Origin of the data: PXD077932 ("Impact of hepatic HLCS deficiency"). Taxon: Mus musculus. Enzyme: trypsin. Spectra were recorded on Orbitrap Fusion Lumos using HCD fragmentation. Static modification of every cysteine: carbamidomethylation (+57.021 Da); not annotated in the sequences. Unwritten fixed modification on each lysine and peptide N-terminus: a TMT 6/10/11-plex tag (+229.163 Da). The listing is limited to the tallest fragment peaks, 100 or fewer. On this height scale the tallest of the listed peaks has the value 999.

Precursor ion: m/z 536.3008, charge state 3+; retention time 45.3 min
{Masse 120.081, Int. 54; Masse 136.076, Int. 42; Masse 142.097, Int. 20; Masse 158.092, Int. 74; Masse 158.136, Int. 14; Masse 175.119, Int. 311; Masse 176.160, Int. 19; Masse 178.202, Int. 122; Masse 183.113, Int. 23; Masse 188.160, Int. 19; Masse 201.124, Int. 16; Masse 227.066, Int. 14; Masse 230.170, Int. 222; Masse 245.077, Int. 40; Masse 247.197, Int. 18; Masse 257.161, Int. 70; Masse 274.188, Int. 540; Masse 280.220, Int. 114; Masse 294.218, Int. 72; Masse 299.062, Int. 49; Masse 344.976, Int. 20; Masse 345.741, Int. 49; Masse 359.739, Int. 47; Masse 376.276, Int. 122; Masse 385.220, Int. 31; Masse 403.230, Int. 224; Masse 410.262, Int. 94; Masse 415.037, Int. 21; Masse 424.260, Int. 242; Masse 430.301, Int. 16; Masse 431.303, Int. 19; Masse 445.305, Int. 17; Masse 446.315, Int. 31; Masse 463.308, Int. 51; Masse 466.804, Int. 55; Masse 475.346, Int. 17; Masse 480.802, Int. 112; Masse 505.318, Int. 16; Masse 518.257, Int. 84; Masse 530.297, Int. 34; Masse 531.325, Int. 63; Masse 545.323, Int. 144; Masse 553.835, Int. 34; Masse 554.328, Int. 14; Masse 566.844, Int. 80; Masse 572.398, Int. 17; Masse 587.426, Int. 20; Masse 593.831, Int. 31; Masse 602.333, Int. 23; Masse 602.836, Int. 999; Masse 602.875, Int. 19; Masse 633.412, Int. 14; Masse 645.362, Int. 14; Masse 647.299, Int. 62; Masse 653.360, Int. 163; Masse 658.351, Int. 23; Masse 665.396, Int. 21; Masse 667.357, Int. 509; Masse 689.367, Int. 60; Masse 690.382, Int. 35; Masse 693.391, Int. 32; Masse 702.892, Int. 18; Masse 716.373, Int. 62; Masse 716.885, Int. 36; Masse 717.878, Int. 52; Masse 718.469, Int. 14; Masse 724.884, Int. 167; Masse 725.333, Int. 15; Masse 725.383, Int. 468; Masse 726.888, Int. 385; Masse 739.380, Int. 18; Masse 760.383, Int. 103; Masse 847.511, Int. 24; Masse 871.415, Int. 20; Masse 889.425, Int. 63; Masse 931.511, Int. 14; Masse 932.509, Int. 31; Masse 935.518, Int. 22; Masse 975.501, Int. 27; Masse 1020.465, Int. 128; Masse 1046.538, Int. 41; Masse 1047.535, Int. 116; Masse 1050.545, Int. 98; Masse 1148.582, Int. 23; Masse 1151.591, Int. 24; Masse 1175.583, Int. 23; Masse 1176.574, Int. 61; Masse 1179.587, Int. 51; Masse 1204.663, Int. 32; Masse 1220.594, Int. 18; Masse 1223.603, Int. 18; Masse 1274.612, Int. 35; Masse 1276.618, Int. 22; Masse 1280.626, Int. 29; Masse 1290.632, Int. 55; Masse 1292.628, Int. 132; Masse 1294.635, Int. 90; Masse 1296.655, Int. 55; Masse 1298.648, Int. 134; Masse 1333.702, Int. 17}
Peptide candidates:
- KMELEDEVR - 99%
Elemental formula: C63[13C]8H121N15[15N]2O22S; Calculated mass: 1605.8802 Da; Explained intensity: 53%; Backbone bonds with an ion: 8 of 8; Precursor neutral mass: 1605.881 Da; Residues whose order the peaks leave open: none
Assignments:
158.09	y1-NH3
175.12	y1
227.07	int ED-H2O
230.17	cleaved tag
245.08	int ED
257.16	y2-NH3
274.19	y2
294.22	b1^2
359.74	b2^2
385.22	y3-H2O
403.23	y3
424.26	b3^2
480.80	b4^2
518.26	y4
530.30	prec-H2O^3
545.32	b5^2
587.43	b1
593.83	b6-H2O^2
602.84	b6^2
647.30	y5
658.35	b7-H2O^2
667.36	b7^2
716.89	b8^2
718.47	b2
760.38	y6
847.51	b3
871.42	y7-H2O
889.43	y7
1020.47	y8
1204.66	b6
1333.70	b7